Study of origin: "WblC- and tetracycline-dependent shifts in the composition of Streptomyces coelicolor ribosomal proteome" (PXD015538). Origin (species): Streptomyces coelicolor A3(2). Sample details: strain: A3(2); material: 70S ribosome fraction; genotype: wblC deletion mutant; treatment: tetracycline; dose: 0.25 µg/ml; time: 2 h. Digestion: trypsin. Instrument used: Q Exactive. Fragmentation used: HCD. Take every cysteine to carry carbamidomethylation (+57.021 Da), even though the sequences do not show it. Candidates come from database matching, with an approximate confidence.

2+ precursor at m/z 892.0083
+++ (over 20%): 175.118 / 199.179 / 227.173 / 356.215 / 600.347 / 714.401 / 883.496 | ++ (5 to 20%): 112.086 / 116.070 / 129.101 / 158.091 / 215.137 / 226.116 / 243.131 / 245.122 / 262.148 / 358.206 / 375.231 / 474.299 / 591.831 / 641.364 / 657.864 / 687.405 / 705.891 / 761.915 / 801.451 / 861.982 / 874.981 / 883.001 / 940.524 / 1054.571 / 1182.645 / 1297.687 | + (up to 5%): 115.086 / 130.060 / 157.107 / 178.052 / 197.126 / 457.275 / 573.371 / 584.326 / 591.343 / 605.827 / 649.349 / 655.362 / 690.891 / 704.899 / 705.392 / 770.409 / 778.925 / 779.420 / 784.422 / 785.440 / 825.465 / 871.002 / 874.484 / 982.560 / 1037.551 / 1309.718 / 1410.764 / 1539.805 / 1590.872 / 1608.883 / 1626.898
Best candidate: IIELDKNRNNVVLSR
Est. probability: 99%
Modifications: none
Chemical formula: C76H135N25O24
Calculated monoisotopic mass: 1782.0112 Da
Precursor mass error: -5.1 ppm
Matched intensity: 86%
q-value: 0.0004
Species: Streptomyces coelicolor
Measured neutral mass: 1782.002 Da
Identified fragments:
  112.086 imm R-NH3
  157.107 y1-H2O
  158.091 y1-NH3
  175.118 y1
  199.179 a2
  215.137 internal IE-CO
  227.173 b2
  243.131 internal IE
  245.122 y2-NH3
  262.148 y2
  356.215 b3
  358.206 y3-NH3
  375.231 y3
  457.275 y4-NH3
  474.299 y4
  573.371 y5
  584.326 b5
  591.343 y10-H2O^2
  591.831 y10-NH3^2
  600.347 y10^2
  605.827 b10^2
  649.349 y11-NH3^2
  655.362 b11^2
  657.864 y11^2
  687.405 y6
  704.899 b12^2
  705.392 y12-H2O^2
  705.891 y12-NH3^2
  714.401 y12^2
  770.409 y13-NH3^2
  778.925 y13^2
  779.420 y13^2 M+1
  784.422 y7-NH3
  801.451 y7
  883.001 prec-H2O^2
  883.496 prec-NH3^2
  940.524 y8-NH3
  982.560 b8
  1054.571 y9-NH3
  1182.645 y10-NH3
  1297.687 y11-NH3
  1309.718 b11
  1410.764 y12-NH3
  1539.805 y13-NH3
  1590.872 b14-H2O
  1608.883 b14